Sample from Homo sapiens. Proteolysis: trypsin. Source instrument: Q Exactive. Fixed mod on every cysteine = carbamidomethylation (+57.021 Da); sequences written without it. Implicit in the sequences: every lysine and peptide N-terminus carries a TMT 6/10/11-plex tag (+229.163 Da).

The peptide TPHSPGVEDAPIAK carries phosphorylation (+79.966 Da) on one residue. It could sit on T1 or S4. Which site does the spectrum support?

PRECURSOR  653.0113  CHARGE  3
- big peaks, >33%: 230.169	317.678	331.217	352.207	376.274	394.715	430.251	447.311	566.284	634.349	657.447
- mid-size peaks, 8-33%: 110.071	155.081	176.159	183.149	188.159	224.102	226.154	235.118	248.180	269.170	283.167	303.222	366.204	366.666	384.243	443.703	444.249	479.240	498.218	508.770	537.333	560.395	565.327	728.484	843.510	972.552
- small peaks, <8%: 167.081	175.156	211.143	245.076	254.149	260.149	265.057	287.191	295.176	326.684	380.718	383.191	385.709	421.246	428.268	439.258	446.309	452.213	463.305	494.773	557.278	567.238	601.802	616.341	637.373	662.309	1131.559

It is on S4, making the peptide TPHS[+79.9663]PGVEDAPIAK. A modification at S4 accounts for b3++ at 283.167, b1 at 331.217 and b3 at 565.327, whereas one at T1 does not.

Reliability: confident
Matched peaks: 376.274 is y1, 447.311 is y2, 560.395 is y3, 657.447 is y4, 728.484 is y5, 843.510 is y6, 972.552 is y7, 331.217 is b1, 428.268 is b2, 565.327 is b3, 283.167 is b3++, 366.666 is b4++, 443.703 is b6++, 634.349 is b4-H3PO4, 317.678 is b4-H3PO4++, 366.204 is b5-H3PO4++, 394.715 is b6-H3PO4++, 444.249 is b7-H3PO4++, 508.770 is b8-H3PO4++, 1131.559 is b9-H3PO4, 566.284 is b9-H3PO4++, 601.802 is b10-H3PO4++, 303.222 is a1, 537.333 is a3, 155.081 is int PG, 183.149 is int PI-CO, 211.143 is int PI, 235.118 is int PH, 245.076 is int ED, 254.149 is int PGV, 265.057 is int S[+79.9663]P, 383.191 is int PGVE, 498.218 is int PGVED, 110.071 is Imm-H, 230.169 is intact tag